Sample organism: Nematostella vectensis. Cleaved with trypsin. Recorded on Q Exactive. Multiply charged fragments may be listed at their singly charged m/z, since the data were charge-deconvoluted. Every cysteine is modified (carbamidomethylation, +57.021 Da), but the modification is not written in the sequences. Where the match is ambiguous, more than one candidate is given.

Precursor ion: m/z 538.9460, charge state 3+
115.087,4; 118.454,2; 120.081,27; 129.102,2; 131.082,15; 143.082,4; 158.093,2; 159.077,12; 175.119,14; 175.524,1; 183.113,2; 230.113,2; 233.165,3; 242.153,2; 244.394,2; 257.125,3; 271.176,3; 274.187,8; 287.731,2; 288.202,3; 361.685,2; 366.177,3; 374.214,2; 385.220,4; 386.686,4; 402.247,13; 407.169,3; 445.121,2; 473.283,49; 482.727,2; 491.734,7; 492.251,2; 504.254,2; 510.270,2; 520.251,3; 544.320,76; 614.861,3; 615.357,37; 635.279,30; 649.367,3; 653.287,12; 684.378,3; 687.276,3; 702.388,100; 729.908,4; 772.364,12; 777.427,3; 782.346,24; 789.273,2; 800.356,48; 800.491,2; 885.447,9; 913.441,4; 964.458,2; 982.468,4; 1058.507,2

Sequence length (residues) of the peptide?
It contains 15 residues.

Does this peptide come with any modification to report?
No, nothing to report.

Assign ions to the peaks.
- 175.12: y1
- 288.20: y2
- 402.25: y3
- 473.28: y4
- 544.32: y5
- 615.36: y6
- 702.39: y7
- 653.29: b6
- 800.36: b7
- 913.44: b8
- 158.09: y1-NH3
- 271.18: y2-NH3
- 385.22: y3-NH3
- 684.38: y7-H2O
- 407.17: b4-H2O
- 520.25: b5-H2O
- 635.28: b6-H2O
- 782.35: b7-H2O
- 982.47: b9-H2O
- 491.73: b9-H2O++
- 159.08: a2
- 772.36: a7
- 885.45: a8
- 115.09: internal-AA-CO
- 143.08: internal-AA
- 230.11: internal-SAA
- 257.13: internal-AAN
- 366.18: internal-HLD
- 120.08: F immonium

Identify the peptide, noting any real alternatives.
EGTHLDFISAAANLR (secure, 99%)